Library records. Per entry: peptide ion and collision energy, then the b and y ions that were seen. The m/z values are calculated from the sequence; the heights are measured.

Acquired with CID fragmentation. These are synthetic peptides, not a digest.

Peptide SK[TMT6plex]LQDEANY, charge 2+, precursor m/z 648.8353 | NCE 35
296.1241 16 y2
367.1612 6 y3
401.2370 1 b5++
445.2972 15 b2
465.7583 3 b6++
496.2038 3 y4
501.2769 15 b7++
558.3813 100 b3
605.3193 10 y8++
611.2308 7 y5
686.4398 18 b4
739.2893 4 y6
801.4668 10 b5
852.3734 8 y7
930.5094 20 b6
1001.5465 40 b7

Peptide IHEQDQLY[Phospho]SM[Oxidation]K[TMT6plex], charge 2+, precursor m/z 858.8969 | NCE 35
251.1503 31 b2
376.2757 62 y1
380.1928 47 b3
432.7141 5 b7++
508.2514 22 b4
523.3112 20 y2
547.7614 9 y6++
554.2289 8 b8++
597.7450 7 b9++
605.2748 20 y7++
610.3431 79 y3
623.2784 100 b5
669.3041 10 y8++
671.2627 4 b10++
733.8254 45 y9++
751.3369 66 b6
802.3549 81 y10++
853.3728 3 y4
864.4210 21 b7
966.4569 75 y5
1094.5155 7 y6
1107.4507 61 b8
1194.4827 11 b9
1209.5424 65 y7
1337.6010 3 y8
1341.5181 27 b10
1466.6436 26 y9

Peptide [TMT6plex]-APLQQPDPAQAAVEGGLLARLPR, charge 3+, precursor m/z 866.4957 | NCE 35
301.2073 3 b1
476.8062 4 y9++
511.3441 1 b3
639.4027 3 b4
725.4781 1 y6
761.4467 1 y15++
767.4613 8 b5
809.9730 100 y16++
838.5621 24 y7
916.0129 10 y18++
952.6050 2 y9
979.5410 25 b7
980.0422 10 y19++
1044.0714 2 y20++
1107.1156 3 b20++
1149.1399 28 y22++
1163.6577 2 b21++
1212.1841 2 b22++
1618.9387 2 y16

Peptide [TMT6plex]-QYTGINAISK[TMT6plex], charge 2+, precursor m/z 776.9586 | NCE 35
358.2288 37 b1
376.2757 85 y1
463.3078 51 y2
521.2921 37 b2
576.3918 24 y3
598.3478 2 y9++
622.3398 27 b3
647.4290 23 y4
679.3613 33 b4
761.4719 72 y5
792.4453 100 b5
874.5559 19 y6
906.4882 25 b6
931.5774 45 y7
977.5254 36 b7
1032.6251 52 y8
1090.6094 42 b8
1177.6415 41 b9
1195.6884 64 y9

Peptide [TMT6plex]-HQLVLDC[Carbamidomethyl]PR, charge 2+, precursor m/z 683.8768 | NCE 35
272.1717 4 y2
354.2237 2 b4++
367.2291 10 b1
380.1945 1 y6++
432.2024 86 y3
468.2792 3 b6++
495.2877 13 b2
547.2293 4 y4
548.2946 1 b7++
596.8209 6 b8++
608.3718 19 b3
660.3134 14 y5
707.4402 15 b4
759.3818 10 y6
820.5242 10 b5
872.4658 12 y7
935.5512 100 b6
1000.5244 16 y8
1095.5818 5 b7
1192.6346 3 b8

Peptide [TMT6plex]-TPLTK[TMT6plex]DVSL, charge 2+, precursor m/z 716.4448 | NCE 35
331.2179 19 b1
500.3338 6 b5++
541.3547 2 b3
551.3395 6 y8++
557.8472 100 b6++
607.3815 33 b7++
642.4024 6 b4
650.8975 27 b8++
790.4872 3 y5
891.5349 5 y6
1004.6190 1 y7
1101.6716 52 y8

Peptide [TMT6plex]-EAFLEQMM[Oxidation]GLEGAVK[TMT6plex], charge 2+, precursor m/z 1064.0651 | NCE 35
376.2757 56 y1
430.2499 22 b2
475.3441 22 y2
546.3813 22 y3
577.3184 33 b3
603.4027 56 y4
690.4024 33 b4
732.4453 100 y5
819.4450 67 b5
845.5294 44 y6
902.5508 89 y7
947.5035 44 b6
1049.5863 11 y8
1078.5441 22 b7
1180.6267 11 y9
1225.5795 67 b8
1282.6010 56 b9
1308.6853 22 y10
1395.6849 56 b10
1437.7279 11 y11
1524.7275 33 b11
1550.8120 11 y12
1581.7490 11 b12
1751.8546 22 b14

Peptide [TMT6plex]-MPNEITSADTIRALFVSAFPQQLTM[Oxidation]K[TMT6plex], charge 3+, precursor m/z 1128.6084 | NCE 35
361.2107 22 b1
376.2757 11 y1
701.3490 22 b4
779.9084 11 b12++
814.4330 22 b5
815.4270 11 b13++
871.9691 22 b14++
877.9893 11 y13++
915.4807 22 b6
945.5032 22 b15++
991.5583 11 y15++
993.5601 22 y6
995.0375 33 b16++
1038.5535 33 b17++
1073.5498 44 b8
1090.6128 67 y7
1098.6243 78 y17++
1147.6062 100 b19++
1188.5768 67 b9
1235.1722 11 y20++
1237.6812 22 y8
1285.6962 22 y21++
1324.1912 11 b22++
1380.7333 22 b23++
1395.7504 11 y10
1402.7085 11 b11
1431.2571 11 b24++
1504.7748 22 b25++
1512.3073 100 y25++

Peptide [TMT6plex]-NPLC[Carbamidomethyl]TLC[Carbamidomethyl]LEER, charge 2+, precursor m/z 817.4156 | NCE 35
304.1616 16 y2
344.2131 41 b1
353.6631 2 y5++
433.2041 3 y3
441.2659 5 b2
540.7443 2 y8++
546.2882 17 y4
554.3500 11 b3
645.8127 6 y10++
706.3188 11 y5
714.3806 28 b4
920.4506 14 y7
928.5123 15 b6
1080.4812 20 y8
1088.5430 14 b7
1193.5653 4 y9
1201.6271 10 b8
1290.6180 100 y10
1330.6697 29 b9
1459.7123 18 b10